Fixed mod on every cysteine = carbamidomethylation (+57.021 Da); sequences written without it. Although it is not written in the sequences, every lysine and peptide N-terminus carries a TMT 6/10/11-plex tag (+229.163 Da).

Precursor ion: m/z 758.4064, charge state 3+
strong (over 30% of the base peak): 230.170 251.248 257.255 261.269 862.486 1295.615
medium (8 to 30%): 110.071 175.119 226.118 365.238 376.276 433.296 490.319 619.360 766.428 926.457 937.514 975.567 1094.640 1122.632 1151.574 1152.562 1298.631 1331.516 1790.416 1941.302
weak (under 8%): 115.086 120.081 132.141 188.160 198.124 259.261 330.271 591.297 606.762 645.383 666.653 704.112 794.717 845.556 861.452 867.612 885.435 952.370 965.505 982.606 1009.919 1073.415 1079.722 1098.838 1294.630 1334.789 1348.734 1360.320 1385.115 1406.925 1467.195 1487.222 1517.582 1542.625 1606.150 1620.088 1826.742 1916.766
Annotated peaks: 230.170 cleaved tag | 862.486 b3 | 1151.574 y8 | 1094.640 a5 | 619.360 y4 | 926.457 y6 | 1122.632 b5 | 490.319 y3 | 975.567 b4 | 376.276 y1 | 1298.631 y9 | 766.428 y5 | 433.296 y2 | 120.081 imm F
Possible peptides:
1. CKDIFPQCFEGGK 99%
Elemental formula: C93[13C]12H164N21[15N]3O27S2
Calculated monoisotopic mass: 2272.1953 Da
Error: +0.9 ppm
Share of listed intensity explained: 31%
Backbone bonds with an ion: 9 of 12
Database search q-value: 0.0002
Protein's organism: Mytilus galloprovincialis
Order taken from the database: C1-D3, P6-Q7

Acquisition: Source organism: Mytilus galloprovincialis. Sample details: run type: fraction series; material: gills; mixed conditions: control, solvent control (acetone) and TDCPP 10 µg/L at 7 and 28 days; extract: high pH reversed-phase peptide fraction; fraction: fraction 6. The peptides come from proteins digested with trypsin. The spectra were recorded on LTQ Orbitrap Elite.